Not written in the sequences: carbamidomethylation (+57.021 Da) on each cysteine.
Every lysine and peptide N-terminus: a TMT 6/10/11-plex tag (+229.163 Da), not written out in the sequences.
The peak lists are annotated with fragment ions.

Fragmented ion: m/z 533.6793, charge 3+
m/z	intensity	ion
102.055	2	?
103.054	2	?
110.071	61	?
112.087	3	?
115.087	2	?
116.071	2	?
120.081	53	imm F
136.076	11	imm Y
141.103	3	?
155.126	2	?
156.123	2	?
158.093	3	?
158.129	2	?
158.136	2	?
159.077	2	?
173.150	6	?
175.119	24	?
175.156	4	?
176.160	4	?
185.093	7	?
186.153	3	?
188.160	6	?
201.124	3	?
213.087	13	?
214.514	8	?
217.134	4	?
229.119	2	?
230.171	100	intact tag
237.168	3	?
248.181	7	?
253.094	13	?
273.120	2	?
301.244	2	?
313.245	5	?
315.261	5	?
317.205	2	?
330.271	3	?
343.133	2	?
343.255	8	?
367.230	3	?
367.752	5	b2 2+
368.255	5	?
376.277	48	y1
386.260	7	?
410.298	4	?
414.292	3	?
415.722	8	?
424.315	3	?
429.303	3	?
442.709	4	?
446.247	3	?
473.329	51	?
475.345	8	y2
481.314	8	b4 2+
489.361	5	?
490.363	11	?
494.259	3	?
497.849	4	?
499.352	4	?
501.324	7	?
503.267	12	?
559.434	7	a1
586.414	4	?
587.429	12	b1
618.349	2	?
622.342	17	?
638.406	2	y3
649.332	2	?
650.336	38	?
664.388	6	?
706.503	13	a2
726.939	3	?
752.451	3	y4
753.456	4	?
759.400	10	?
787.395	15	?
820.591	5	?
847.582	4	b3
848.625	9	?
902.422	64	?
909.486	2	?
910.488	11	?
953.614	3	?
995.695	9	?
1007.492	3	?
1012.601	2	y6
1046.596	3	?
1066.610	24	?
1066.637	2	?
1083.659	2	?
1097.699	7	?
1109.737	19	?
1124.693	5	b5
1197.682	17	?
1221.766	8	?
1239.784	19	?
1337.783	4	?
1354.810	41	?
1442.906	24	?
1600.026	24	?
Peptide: KFINYVK (medium)

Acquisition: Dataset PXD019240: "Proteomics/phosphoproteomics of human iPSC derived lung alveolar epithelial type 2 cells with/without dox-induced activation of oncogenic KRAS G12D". Sample source (organism): Homo sapiens. Experimental condition: strain: iPSC line with NKX2-1 GFP and SFTPC tdTomato reporters; material: iPSC-derived alveolar epithelial type 2 cells; genotype: doxycycline-inducible KRAS G12D in AAVS1; extract: whole proteome; tmt mix: doxycycline vs vehicle. Protease for the digest: trypsin. MS/MS acquired on Q Exactive HF-X. Fragment peaks have been charge-reduced to 1+ wherever their charge could be determined.